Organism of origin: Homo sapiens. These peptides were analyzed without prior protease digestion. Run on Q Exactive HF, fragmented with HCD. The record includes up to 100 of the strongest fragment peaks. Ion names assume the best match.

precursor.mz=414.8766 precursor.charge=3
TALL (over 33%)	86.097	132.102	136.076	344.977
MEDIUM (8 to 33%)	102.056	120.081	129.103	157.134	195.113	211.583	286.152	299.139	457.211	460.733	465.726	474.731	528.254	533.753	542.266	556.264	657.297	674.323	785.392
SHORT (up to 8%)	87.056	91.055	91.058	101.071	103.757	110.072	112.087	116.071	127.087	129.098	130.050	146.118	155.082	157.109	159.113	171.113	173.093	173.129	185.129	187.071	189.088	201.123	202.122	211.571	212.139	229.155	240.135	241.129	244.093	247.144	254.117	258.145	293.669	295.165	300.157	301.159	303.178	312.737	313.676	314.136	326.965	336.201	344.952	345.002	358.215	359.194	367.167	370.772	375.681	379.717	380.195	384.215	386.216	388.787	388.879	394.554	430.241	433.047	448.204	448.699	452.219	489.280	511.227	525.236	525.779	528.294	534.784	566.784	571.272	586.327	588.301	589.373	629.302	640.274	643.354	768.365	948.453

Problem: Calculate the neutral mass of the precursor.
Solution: The neutral mass is 1241.608 Da, from (m/z − 1.00728) × 3.

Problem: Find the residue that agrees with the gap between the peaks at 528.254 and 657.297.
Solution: Measured gap 129.043 versus residue mass 129.043: a match to glutamate (E).

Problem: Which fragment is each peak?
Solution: y(1) (132.102), y(2) (295.165), y(4) (586.327), y(4)++ (293.669), b(2) (286.152), b(4) (528.254), b(5) (657.297), b(6) (785.392), b(7) (948.453), b(7)++ (474.731), b(8)++ (556.264), b(4)-NH3 (511.227), b(5)-NH3 (640.274), b(6)-NH3 (768.365), b(7)-H2O++ (465.726), a(3) (386.216), a(5) (629.302), imm. L/I (86.097), imm. N (87.056), imm. Q (101.071), imm. E (102.056), imm. R-NH3 (112.087), imm. Y (136.076)

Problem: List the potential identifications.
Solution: REQNEKYYL
Match probability: 99%